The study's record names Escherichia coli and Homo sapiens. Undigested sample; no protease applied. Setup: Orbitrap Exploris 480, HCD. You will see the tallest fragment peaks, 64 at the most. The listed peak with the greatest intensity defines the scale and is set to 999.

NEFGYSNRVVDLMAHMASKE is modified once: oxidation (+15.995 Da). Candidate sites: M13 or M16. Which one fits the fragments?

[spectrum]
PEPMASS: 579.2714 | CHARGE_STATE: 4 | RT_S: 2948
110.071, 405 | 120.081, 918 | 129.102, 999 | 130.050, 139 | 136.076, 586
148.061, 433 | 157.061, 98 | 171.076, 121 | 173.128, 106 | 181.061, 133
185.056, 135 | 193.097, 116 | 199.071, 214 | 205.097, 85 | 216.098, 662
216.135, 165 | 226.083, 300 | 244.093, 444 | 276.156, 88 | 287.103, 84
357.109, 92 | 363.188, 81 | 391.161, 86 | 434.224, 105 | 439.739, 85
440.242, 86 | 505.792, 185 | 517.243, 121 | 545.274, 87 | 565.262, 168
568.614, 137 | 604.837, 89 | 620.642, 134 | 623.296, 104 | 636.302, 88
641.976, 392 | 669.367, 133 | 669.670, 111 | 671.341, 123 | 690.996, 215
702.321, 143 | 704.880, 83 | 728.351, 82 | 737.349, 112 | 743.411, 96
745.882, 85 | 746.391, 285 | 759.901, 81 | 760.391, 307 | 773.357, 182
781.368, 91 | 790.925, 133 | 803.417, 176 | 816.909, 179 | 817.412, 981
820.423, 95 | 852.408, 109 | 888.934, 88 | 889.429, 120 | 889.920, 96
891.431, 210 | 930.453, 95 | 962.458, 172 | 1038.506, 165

M13 bears the modification, and the peptide is NEFGYSNRVVDLM[+15.9949]AHMASKE. Ion(s) y(5) at 565.262, y(6) at 702.321 and y(7) at 773.357: match for M13, no match for M16.

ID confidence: very high, 99%
Peaks accounted for:
F immonium 120.081
a(2) 216.098
Y immonium 136.076
b(2) 244.093
y(1) 148.061
H immonium 110.071
y(17)³⁺ 641.976
b(2)-H2O 226.083
y(18)³⁺ 690.996
y(7) 773.357
y(17)²⁺ 962.458
y(5) 565.262
int(SK) 216.135
y(6) 702.321
y(1)-H2O 130.050
y(15)³⁺ 568.614
y(9)²⁺ 517.243
y(15)²⁺ 852.408
y(4) 434.224
y(17)-CH4SO²⁺ 930.453
y(2) 276.156
b(3) 391.161
int(FG) 205.097
y(3) 363.188